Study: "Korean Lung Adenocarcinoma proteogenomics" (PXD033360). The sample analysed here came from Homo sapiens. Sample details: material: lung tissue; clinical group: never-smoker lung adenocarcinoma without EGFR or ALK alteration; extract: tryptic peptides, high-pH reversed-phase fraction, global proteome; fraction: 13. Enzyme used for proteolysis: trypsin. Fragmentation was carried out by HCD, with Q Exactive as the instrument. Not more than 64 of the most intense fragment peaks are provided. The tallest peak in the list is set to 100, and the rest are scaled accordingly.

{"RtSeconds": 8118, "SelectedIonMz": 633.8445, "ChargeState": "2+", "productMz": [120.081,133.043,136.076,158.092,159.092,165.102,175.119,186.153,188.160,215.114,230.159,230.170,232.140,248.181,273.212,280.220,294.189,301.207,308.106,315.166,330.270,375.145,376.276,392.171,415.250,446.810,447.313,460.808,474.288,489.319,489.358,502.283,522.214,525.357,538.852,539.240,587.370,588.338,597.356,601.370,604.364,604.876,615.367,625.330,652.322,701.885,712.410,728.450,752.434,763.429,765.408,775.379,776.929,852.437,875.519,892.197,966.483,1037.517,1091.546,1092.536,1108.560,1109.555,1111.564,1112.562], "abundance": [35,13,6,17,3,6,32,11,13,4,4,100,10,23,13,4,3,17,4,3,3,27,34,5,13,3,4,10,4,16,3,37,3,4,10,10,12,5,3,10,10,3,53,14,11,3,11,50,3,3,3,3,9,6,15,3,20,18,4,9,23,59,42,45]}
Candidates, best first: {"[TMT6plex]-ANSILFC[Carbamidomethyl]GR": "firm, 99%"}
Calculated monoisotopic mass: 1265.6753 Da; Backbone bonds with an ion: 8 of 8; Organism: Homo sapiens; Measured neutral mass: 1265.674 Da
Fragment matches: immonium F at 120.08, immonium C(cam) at 133.04, y1-17 at 158.09, y1 at 175.12, y2-17 at 215.11, intact tag at 230.17, y2 at 232.14, a1 at 273.21, b1 at 301.21, int(FC[Carbamidomethyl]) at 308.11, int(NSI) at 315.17, y3-17 at 375.15, y3 at 392.17, b2 at 415.25, a3 at 474.29, b3 at 502.28, y4-17 at 522.21, y4 at 539.24, a4 at 587.37, b4-18 at 597.36, b4 at 615.37, prec-17^2 at 625.33, y5 at 652.32, b5 at 728.45, y6 at 765.41, y7 at 852.44, b6 at 875.52, y8 at 966.48